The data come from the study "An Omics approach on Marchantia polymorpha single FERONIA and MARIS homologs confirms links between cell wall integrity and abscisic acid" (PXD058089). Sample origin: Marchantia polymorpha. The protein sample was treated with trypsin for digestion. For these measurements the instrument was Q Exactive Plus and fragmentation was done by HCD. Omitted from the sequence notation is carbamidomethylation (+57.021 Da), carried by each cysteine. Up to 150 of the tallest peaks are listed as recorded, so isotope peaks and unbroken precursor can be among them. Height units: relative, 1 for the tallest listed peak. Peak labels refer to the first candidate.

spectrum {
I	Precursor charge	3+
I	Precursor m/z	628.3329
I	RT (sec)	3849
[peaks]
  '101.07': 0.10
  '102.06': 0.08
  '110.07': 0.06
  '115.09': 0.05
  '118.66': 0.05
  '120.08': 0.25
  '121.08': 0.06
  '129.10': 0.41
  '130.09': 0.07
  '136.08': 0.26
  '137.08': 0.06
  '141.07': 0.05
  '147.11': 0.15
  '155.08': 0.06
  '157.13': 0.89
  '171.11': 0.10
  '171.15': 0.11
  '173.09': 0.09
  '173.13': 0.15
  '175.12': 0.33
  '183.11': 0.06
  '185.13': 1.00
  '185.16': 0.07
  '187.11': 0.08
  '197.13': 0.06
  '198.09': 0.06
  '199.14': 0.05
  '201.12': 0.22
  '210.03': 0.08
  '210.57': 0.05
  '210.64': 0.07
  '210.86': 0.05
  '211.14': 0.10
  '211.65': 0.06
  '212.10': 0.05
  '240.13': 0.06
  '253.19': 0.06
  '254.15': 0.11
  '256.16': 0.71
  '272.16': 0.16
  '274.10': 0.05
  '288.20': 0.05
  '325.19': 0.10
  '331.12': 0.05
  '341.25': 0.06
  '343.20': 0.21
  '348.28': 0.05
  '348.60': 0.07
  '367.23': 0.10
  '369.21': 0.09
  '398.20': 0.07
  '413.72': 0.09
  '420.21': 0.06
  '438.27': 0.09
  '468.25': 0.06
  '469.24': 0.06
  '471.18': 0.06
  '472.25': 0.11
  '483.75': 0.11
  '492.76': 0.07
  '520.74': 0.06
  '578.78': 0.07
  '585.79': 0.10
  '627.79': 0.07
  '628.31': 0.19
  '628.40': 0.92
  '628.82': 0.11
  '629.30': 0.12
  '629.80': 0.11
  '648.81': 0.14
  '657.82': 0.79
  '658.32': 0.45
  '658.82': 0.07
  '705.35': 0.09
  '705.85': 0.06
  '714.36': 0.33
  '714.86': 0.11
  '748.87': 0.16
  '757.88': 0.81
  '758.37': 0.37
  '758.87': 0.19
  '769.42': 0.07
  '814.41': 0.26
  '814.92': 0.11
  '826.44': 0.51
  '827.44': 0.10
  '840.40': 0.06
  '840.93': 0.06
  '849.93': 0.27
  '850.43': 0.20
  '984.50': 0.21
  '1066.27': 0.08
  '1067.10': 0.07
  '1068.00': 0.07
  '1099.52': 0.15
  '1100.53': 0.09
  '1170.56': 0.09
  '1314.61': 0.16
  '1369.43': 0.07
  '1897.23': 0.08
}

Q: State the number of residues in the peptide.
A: 19 amino acid residues.

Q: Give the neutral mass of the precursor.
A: Result 1881.977 Da; calc: (m/z − 1.00728) × 3.

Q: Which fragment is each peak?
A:
mz,ion
175.12,y1+
343.20,y3+
472.25,y4+
826.44,y7+
413.72,y7++
984.50,y9+
492.76,y9++
1099.52,y10+
1170.56,y11+
585.79,y11++
1314.61,y13+
657.82,y13++
714.36,y14++
757.88,y15++
814.41,y16++
849.93,y17++
185.13,b2+
256.16,b3+
483.75,y9-H2O++
648.81,y13-H2O++
705.35,y14-H2O++
748.87,y15-H2O++
840.93,y17-H2O++
438.27,b5-H2O+
157.13,a2+
171.11,LG internal
173.13,LS-CO internal
183.11,LS-H2O internal
201.12,LS internal
254.15,ALS-H2O internal
272.16,ALS internal
274.10,SAD internal
331.12,GSAD internal
102.06,immonium E
658.32,y13++ isotope
658.82,y13++ 2nd isotope
705.85,y14-H2O++ isotope
714.86,y14++ isotope
758.37,y15++ isotope
758.87,y15++ 2nd isotope
814.92,y16++ isotope
827.44,y7+ isotope
850.43,y17++ isotope

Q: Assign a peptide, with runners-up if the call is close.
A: ALALSLGSADGTPKEEAPR
Probability correct: 0.99
Other contenders: none

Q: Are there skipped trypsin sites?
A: No cut occurred after K14, so the count is 1.

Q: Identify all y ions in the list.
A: y1, y3, y4, y7, y9, y10, y11, y13, y14, y15, y16 and y17.

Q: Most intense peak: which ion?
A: m/z 185.13 corresponds to b2+, i.e. the first 2 residues (AL), charge 1+.

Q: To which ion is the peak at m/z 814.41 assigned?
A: The peak at m/z 814.41 belongs to y16++, i.e. the last 16 residues (LSLGSADGTPKEEAPR), charge 2+.